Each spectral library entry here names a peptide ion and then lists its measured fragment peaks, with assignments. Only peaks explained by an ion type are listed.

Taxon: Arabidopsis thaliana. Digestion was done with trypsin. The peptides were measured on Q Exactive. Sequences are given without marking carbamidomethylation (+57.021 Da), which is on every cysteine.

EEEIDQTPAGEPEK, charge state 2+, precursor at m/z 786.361
129.103 <0.16> y1-18
130.087 <0.04> y1-17
147.113 <0.16> y1
227.103 <0.05> int. EP
229.119 <0.16> int. ID
231.098 <0.23> a2
241.083 <0.57> b2-18
244.094 <0.06> int. DQ
258.146 <0.19> y2-18
259.093 <0.39> b2
276.157 <0.32> y2
340.151 <0.04> int. EID-18
355.161 <0.15> int. PAGE
358.163 <0.06> int. EID
370.126 <0.34> b3-18
373.210 <0.92> y3
388.137 <0.27> b3
483.210 <0.07> b4-18
484.241 <0.04> y4-18
559.271 <0.14> y5
727.366 <1.00> y7
828.417 <0.29> y8
939.442 <0.07> y9-17
956.469 <0.07> y9
1071.499 <0.59> y10
1184.572 <0.18> y11
Confidence: 0.99

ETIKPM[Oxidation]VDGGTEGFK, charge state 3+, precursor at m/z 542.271
120.082 <0.93> Imm-F
129.103 <1.00> y1-18
130.088 <0.18> y1-17
147.114 <0.41> y1
213.088 <0.13> b2-18
231.099 <0.11> b2
294.182 <0.13> y2
351.205 <0.26> y3
480.247 <0.06> y4
551.323 <0.27> b5-18
638.316 <0.05> y6
641.315 <0.16> y12(2+)
677.327 <0.05> y7-18
695.339 <0.57> y7
698.357 <0.33> b6-18
792.352 <0.11> y8-18
810.367 <0.40> y8
909.438 <0.14> y9
Confidence: 0.99

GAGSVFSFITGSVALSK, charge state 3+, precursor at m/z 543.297
120.082 <1.00> Imm-F
129.067 <0.24> b2
129.103 <0.14> y1-18
130.087 <0.06> y1-17
147.113 <0.13> y1
159.077 <0.11> int. TG
159.114 <0.05> int. SV-28
187.108 <0.05> int. SV
207.113 <0.11> int. FS-28
215.139 <0.06> int. IT
216.135 <0.05> y2-18
226.120 <0.13> int. GSV-18
234.147 <0.30> y2
235.108 <0.11> int. FS
244.130 <0.13> int. GSV
255.109 <0.11> b4-18
315.167 <0.13> int. AGSV
347.229 <0.25> y3
354.178 <0.05> b5-18
400.256 <0.05> y4-18
418.269 <0.32> y4
501.247 <0.05> b6-18
517.332 <0.18> y5
588.280 <0.13> b7-18
604.373 <0.20> y6
661.392 <0.68> y7
735.348 <0.16> b8-18
744.431 <0.12> y8-18
762.439 <0.93> y8
875.535 <0.18> y9
1109.619 <0.05> y11
Confidence: 0.99